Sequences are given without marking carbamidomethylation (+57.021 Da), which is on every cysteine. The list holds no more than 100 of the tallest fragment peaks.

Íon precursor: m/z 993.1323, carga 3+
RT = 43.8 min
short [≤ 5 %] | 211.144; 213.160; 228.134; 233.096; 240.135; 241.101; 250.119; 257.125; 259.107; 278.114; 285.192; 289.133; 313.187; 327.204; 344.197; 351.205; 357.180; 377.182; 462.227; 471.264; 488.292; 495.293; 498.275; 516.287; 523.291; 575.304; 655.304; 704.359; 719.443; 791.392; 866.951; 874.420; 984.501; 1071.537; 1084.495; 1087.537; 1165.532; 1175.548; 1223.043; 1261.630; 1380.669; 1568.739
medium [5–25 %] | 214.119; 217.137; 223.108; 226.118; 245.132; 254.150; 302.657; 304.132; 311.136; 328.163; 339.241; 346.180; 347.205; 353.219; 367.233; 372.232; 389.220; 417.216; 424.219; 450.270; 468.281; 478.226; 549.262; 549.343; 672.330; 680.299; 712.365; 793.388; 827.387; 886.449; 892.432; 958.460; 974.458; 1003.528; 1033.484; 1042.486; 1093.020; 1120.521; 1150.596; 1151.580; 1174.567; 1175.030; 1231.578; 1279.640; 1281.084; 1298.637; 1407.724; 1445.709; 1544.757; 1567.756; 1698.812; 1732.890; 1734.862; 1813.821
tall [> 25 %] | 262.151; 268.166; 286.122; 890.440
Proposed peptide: ATMLVNYTGNVDMCKEFLPLMATDSR
Confidence: 0.99
Theoretical neutral mass: 2976.3854 Da
Mass error: -3.5 ppm
Intensity explained: 55%
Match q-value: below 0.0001
Measured neutral mass: 2976.375 Da
Residues whose order the peaks leave open: A1-M3, N6-Y7, G9-V11, S25-R26
Fragment ions: int LP at 211.144 | int LV at 213.160 | int VN at 214.119 | int ML-CO at 217.137 | int TM at 233.096 | int ML at 245.132 | int NY-CO at 250.119 | y2 at 262.151 | int NY at 278.114 | b3-H2O at 286.122 | int CK at 289.133 | b3 at 304.132 | int LVN at 327.204 | int MLV at 344.197 | int TML at 346.180 | y3 at 377.182 | a4 at 389.220 | b4 at 417.216 | y4 at 478.226 | a5 at 488.292 | b5-H2O at 498.275 | b5 at 516.287 | y5 at 549.262 | y6 at 680.299 | y12^2 at 704.359 | b7 at 793.388 | y8 at 890.440 | y9 at 1003.528 | y18-H2O^2 at 1033.484 | y18^2 at 1042.486 | b19-NH3^2 at 1084.495 | b19^2 at 1093.020 | y10 at 1150.596 | y20-H2O^2 at 1165.532 | y21-NH3^2 at 1223.043 | y21^2 at 1231.578 | y11-H2O at 1261.630 | y11 at 1279.640 | y22^2 at 1281.084 | y12 at 1407.724 | y13 at 1567.756 | y14 at 1698.812 | y15 at 1813.821

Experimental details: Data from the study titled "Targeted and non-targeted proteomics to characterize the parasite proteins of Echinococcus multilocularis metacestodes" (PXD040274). The sample originates from Echinococcus multilocularis. Sample details: material: metacestode vesicle tissue; method: nanoLC C18, Q Exactive, data-dependent label-free. The protein sample was treated with trypsin for digestion. Fragmented by HCD.